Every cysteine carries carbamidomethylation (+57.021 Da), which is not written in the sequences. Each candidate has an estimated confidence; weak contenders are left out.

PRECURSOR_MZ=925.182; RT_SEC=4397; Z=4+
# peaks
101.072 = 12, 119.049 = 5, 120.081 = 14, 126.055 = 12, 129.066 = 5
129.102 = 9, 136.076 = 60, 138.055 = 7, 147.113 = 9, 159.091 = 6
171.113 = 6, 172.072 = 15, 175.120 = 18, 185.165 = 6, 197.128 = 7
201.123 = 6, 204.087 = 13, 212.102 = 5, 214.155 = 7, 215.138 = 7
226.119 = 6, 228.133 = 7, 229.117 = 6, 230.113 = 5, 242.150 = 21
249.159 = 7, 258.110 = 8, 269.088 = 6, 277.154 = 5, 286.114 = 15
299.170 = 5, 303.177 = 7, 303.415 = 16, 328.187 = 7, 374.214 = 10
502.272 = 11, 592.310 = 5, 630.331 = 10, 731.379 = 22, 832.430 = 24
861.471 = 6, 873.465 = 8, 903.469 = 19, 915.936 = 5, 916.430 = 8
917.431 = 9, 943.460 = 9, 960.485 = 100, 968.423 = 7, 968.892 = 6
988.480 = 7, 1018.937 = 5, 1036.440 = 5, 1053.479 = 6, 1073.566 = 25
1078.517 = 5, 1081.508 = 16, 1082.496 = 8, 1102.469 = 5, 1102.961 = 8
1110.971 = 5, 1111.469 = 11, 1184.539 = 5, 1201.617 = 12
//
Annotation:
  960.485 y9
  136.076 Y immonium
  1073.566 y10
  832.430 y7
  731.379 y6
  242.150 LQ internal
  903.469 y8
  175.120 y1
  172.072 b2
  286.114 b3
  101.072 Q immonium
  1201.617 y11
  502.272 y4
  1111.469 b20^2 13C
  374.214 y3
  630.331 y5
  943.460 y9-NH3
  258.110 EQ internal
  1102.961 b20-NH3^2 13C
  249.159 YL-CO internal
  303.177 y2
  214.155 LQ-CO internal
  171.113 GL internal
  269.088 b3-NH3
  159.091 W immonium
  299.170 QIG internal
  212.102 NP internal
  230.113 TQ internal
  129.066 GA internal
  1110.971 b20^2
  592.310 y11-H2O^2
  1102.469 b20-NH3^2
  277.154 YL internal
Putative peptide: NGNPNGEGLPHWPEYDEQEGYLQIGATTQQAQR
Posterior probability: 85%
Could also be: anything else (15%)
Molecular formula: C159H233N47O56
Theoretical neutral mass: 3696.6829 Da
Bond coverage: 14 of 32
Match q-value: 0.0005
Taxon: Mus musculus
Residues whose order the peaks leave open: N1-G2, P4-G20, Y21-L22

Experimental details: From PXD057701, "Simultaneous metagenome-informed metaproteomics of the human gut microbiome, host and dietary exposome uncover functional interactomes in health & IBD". The study's record names Homo sapiens and Mus musculus. The digestion used trypsin. Fragmentation: HCD.